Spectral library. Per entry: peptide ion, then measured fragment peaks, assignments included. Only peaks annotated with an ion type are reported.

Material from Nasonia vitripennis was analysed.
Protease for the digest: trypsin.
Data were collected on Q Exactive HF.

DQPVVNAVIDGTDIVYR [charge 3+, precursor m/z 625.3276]
  (136.075, 23) [Imm-Y]
  (169.133, 21) [internal-PV-CO]
  (175.119, 20) [y1]
  (197.128, 26) [internal-PV]
  (201.123, 64) [internal-ID-CO]
  (227.065, 18) [b2-NH3]
  (229.117, 17) [internal-ID]
  (244.092, 39) [b2]
  (285.155, 19) [internal-VNA]
  (296.196, 18) [internal-PVV]
  (338.180, 11) [y2]
  (410.240, 15) [internal-PVVN]
  (437.250, 20) [y3]
  (440.212, 11) [b4]
  (481.276, 34) [internal-PVVNA]
  (550.336, 31) [y4]
  (580.347, 16) [internal-PVVNAV]
  (653.324, 15) [b6]
  (665.360, 24) [y5]
  (707.335, 12) [b7-NH3]
  (724.361, 39) [b7]
  (766.409, 14) [y6]
  (805.425, 12) [b8-H2O]
  (823.429, 80) [b8]
  (920.447, 18) [y8-H2O]
  (938.456, 100) [y8]
  (1033.529, 14) [b10-H2O]
  (1051.540, 76) [b10]
Estimated probability: 0.99

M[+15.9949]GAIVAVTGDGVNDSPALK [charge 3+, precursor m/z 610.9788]
  (129.102, 100) [y1-H2O]
  (130.087, 31) [y1-NH3]
  (147.113, 47) [y1]
  (260.197, 31) [y2]
  (276.100, 28) [b3]
  (428.285, 42) [y4]
  (515.316, 27) [y5]
  (559.293, 43) [b6]
  (630.350, 25) [y6]
  (744.389, 93) [y7]
  (900.487, 24) [y9]
Estimated probability: 0.99

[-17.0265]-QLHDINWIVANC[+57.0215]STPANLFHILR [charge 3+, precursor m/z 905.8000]
  (275.082, 5) [internal-NC[+57.0215]]
  (283.140, 5) [internal-PAN]
  (288.203, 8) [y2]
  (362.181, 7) [b3]
  (401.287, 6) [y3]
  (477.209, 22) [b4]
  (502.252, 10) [b8++]
  (538.347, 11) [y4]
  (540.819, 20) [y9++]
  (551.786, 6) [b9++]
  (562.300, 8) [a5]
  (590.293, 18) [b5]
  (685.419, 13) [y5]
  (704.335, 29) [b6]
  (724.338, 7) [b12++]
  (807.419, 5) [y14++]
  (862.421, 12) [a7]
  (890.415, 49) [b7]
  (912.544, 11) [y7]
  (975.504, 4) [a8]
  (983.580, 9) [y8]
  (986.476, 7) [b8-NH3]
  (1003.499, 39) [b8]
  (1063.610, 6) [y9-NH3]
  (1080.631, 100) [y9]
  (1085.539, 6) [b9-NH3]
  (1102.567, 26) [b9]
  (1173.604, 11) [b10]
  (1181.680, 17) [y10]
  (1268.712, 21) [y11]
  (1287.653, 5) [b11]
  (1428.739, 10) [y12]
  (1542.788, 9) [y13]
  (1613.823, 9) [y14]
Estimated probability: 0.99